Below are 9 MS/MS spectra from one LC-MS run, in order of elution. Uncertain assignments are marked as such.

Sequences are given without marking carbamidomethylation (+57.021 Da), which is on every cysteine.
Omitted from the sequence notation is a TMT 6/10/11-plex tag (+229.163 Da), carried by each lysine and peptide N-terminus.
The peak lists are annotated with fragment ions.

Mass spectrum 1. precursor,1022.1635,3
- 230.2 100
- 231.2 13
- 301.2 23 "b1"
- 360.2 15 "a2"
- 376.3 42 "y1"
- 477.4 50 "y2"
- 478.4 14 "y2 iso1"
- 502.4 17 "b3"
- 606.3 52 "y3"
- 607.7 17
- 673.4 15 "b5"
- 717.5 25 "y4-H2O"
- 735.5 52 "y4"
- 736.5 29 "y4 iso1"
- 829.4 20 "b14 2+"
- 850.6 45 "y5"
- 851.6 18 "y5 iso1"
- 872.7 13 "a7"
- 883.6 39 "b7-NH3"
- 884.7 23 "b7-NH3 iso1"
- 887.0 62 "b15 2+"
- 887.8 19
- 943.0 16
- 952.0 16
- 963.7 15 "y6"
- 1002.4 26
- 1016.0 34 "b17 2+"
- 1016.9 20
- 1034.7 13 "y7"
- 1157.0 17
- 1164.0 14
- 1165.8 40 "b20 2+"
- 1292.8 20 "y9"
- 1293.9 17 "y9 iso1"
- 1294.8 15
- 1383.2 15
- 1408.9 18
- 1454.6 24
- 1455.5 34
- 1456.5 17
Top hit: ASNGNARPETVTN[Deamidated]DDEEALDEETK [65%]; ASNGNARPETVTNDDEEALDEETK selected as M+1 [5%]

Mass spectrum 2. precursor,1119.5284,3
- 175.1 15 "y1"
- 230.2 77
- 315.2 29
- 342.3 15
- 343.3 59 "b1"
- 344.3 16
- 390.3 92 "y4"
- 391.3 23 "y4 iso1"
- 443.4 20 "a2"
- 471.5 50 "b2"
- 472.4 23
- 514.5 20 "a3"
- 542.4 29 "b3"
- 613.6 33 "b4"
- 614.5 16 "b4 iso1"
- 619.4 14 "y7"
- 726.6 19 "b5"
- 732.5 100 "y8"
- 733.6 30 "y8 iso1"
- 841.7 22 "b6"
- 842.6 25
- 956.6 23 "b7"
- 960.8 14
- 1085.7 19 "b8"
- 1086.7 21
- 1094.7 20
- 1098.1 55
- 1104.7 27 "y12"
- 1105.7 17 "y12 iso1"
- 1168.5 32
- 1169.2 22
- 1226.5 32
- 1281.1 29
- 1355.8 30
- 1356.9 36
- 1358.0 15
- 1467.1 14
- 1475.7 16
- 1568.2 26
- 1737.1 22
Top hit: LQAALDDEEAGGRPAMEPGN[Deamidated]GSLDLGGDSAGR [85%]
Molecular formula: C134[13C]4H223N40[15N]O54S | Error: -4.6 ppm

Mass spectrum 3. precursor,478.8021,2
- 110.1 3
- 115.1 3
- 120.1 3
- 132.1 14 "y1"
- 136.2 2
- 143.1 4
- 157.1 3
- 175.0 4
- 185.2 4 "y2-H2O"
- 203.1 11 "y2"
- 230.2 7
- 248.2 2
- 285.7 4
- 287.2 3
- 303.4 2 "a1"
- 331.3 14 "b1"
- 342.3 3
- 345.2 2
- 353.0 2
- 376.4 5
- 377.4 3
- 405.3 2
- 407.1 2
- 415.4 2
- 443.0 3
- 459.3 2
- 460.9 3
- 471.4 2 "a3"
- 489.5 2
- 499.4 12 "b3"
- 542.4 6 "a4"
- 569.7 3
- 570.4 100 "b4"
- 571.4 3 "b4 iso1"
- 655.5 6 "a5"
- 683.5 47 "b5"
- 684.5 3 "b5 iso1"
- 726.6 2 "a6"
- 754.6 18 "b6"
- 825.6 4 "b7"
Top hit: TPAALAAL [99%]
Molecular formula: C41[13C]4H78N9[15N]O12 | Error: -0.9 ppm | Specificity: one end was not made by the enzyme

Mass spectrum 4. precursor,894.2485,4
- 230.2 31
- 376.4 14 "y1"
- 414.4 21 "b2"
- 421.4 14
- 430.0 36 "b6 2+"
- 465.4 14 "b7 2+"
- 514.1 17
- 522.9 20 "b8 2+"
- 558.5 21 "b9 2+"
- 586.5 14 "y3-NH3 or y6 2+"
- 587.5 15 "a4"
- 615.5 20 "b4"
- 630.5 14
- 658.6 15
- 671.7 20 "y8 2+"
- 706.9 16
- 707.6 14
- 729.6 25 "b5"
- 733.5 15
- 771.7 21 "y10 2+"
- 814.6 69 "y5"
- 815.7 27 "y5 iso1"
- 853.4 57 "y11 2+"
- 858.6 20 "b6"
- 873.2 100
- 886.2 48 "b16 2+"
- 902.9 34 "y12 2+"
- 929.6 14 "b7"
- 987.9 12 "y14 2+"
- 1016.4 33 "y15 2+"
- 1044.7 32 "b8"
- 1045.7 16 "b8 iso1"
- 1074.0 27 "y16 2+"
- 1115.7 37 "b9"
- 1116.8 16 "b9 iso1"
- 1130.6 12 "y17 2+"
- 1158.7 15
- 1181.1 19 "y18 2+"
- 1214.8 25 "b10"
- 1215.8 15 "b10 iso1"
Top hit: AISNNEADAVTLDGGLVYEAGLKPNNLK [99%]
Molecular formula: C149[13C]12H264N37[15N]3O50 | Error: -0.3 ppm

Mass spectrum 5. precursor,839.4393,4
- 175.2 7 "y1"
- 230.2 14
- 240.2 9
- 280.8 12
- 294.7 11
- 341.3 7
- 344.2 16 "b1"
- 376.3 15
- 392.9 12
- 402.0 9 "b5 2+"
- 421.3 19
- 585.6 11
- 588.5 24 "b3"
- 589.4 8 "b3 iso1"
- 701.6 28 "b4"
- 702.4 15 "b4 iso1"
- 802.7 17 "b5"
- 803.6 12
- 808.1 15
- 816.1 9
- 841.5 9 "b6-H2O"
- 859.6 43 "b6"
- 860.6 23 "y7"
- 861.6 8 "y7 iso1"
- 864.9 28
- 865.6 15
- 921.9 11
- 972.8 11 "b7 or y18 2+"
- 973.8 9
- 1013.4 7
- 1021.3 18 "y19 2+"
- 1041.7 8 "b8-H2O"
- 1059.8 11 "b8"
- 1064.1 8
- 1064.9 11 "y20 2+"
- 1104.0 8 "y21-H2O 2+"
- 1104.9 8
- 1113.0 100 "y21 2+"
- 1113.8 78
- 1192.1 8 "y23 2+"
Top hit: NPFLTGLSAPSPTNPFGAGEPGRPTLN[Deamidated]QMR [40%]; NPFLTGLSAPSPTNPFGAGEPGRPTLNQMR selected as M+1 [25%]; NPFLTGLSAPSPTNPFGAGEPGRPTLNQ[Deamidated]MR [20%]

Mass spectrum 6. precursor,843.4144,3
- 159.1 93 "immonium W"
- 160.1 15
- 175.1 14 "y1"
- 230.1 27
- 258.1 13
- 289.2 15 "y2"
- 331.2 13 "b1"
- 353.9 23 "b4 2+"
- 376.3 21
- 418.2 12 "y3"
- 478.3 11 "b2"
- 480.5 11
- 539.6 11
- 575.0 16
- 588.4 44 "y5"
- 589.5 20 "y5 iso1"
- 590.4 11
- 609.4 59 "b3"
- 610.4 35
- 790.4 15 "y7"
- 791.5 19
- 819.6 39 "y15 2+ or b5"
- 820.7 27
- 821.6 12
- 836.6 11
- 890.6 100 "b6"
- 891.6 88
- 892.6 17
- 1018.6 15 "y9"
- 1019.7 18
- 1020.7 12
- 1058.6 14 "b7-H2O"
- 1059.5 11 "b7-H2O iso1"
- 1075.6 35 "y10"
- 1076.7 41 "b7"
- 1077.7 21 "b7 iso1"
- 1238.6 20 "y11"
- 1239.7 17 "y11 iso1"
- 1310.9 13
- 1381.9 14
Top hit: TFMPIAWAAAYGNNSDGIENR selected as M+1 [99%]
Molecular formula: C109[13C]4H168N29[15N]O34S

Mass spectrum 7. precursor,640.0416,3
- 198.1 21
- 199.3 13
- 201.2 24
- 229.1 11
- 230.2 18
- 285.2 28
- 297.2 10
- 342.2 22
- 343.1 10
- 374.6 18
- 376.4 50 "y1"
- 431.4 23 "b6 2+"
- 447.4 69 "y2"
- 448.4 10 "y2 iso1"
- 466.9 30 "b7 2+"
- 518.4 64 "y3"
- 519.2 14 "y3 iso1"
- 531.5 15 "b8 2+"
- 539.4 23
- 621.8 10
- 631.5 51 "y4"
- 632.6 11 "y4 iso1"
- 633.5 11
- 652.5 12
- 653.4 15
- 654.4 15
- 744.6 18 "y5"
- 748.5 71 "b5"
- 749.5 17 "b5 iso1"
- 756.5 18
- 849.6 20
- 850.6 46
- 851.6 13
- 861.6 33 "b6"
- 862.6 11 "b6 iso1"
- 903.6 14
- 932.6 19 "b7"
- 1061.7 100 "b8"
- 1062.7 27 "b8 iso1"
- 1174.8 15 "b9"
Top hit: SGCVDIAEILLAAK [99%]
Molecular formula: C79[13C]8H150N18[15N]2O25S | Error: +1.0 ppm | Specificity: one end was not made by the enzyme

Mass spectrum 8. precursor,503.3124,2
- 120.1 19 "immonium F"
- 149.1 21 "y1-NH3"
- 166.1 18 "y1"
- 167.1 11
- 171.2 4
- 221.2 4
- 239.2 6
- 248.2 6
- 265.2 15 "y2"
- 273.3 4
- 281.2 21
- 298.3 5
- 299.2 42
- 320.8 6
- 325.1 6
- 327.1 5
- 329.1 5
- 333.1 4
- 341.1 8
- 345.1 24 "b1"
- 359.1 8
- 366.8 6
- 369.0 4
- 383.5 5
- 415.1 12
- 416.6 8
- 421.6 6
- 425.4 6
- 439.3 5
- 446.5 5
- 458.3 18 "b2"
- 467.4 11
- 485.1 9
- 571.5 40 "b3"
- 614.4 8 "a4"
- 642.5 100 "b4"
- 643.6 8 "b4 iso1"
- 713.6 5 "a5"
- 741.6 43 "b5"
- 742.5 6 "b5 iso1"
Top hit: DLLAVVF [99%]
Molecular formula: C46[13C]4H81N8[15N]O12 | Error: -0.7 ppm | Specificity: one end was not made by the enzyme

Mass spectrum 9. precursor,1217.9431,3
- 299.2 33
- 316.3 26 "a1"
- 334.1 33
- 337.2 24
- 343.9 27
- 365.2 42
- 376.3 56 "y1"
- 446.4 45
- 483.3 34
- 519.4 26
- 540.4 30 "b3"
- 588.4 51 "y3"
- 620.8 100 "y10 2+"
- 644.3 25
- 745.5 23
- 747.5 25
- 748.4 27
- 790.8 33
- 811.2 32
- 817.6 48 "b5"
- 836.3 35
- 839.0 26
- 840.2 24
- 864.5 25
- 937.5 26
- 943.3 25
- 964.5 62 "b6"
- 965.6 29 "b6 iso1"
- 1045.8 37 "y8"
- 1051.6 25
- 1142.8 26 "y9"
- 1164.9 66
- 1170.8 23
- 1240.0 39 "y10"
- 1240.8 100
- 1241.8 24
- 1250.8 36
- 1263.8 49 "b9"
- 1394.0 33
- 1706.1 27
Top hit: NPVNYFAEVEQIAFDPSNM[Oxidation]PPGIEASPDK selected as M+1 [90%]
Molecular formula: C158[13C]8H250N36[15N]2O52S

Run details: organism=Homo sapiens. enzyme=trypsin. Which instrument and fragmentation? Orbitrap Fusion and HCD. Fragment m/z values are accurate only to about 0.5.